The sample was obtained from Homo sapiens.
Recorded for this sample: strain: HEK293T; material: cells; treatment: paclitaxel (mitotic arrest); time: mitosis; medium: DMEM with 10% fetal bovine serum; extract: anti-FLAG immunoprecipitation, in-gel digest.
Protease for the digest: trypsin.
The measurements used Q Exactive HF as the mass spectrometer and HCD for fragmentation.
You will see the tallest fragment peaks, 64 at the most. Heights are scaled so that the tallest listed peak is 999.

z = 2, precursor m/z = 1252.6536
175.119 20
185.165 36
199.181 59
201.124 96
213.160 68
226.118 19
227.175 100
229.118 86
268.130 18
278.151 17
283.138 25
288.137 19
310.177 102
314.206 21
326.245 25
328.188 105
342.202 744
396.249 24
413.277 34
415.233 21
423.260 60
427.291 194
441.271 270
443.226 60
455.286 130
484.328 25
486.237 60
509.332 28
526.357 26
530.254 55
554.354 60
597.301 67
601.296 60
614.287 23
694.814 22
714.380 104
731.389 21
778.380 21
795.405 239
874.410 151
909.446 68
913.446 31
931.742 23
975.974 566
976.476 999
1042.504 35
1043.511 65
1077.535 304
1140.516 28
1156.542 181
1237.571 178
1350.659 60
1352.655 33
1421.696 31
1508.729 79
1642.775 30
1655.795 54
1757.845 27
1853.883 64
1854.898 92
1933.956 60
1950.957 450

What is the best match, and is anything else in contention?
ILDIVPPTFSALC(cam)PANPTC(pam)IYK (very likely)

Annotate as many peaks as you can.
y17++ isotope = 976.476, b3 = 342.202, y17++ = 975.974, y17 = 1950.957, y9 = 1077.535, int. LDIV = 441.271, y6 = 795.405, a4 = 427.291, y10 = 1237.571, b4 = 455.286, int. DIV = 328.188, y2 = 310.177, b2 = 227.175, int. LD-CO = 201.124, y16 isotope = 1854.898, int. LD = 229.118, y13 = 1508.729, int. IV = 213.160, y7 = 909.446, y4 = 597.301, y16 = 1853.883, y11 = 1350.659, int. PPTF = 443.226, y3 = 423.260, int. PPTFSA = 601.296, int. PTC(pam)I = 486.237, b5 = 554.354, a2 = 199.181, y14 = 1655.795, int. IV-CO = 185.165, y12 = 1421.696, a5 = 526.357, int. PAN = 283.138, a3 = 314.206, y6-NH3 = 778.380, int. C(pam)I = 288.137

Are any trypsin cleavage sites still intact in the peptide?
Missed cleavages: none.

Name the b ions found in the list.
b2, b3, b4 and b5.

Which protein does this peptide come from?
Nuclear cap-binding protein subunit 1 (NCBP1, Q09161), residues 465 to 486.

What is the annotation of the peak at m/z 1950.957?
m/z 1950.957 is identified as y17, representing the last 17 residues (PPTFSALCPANPTCIYK), charge 1+.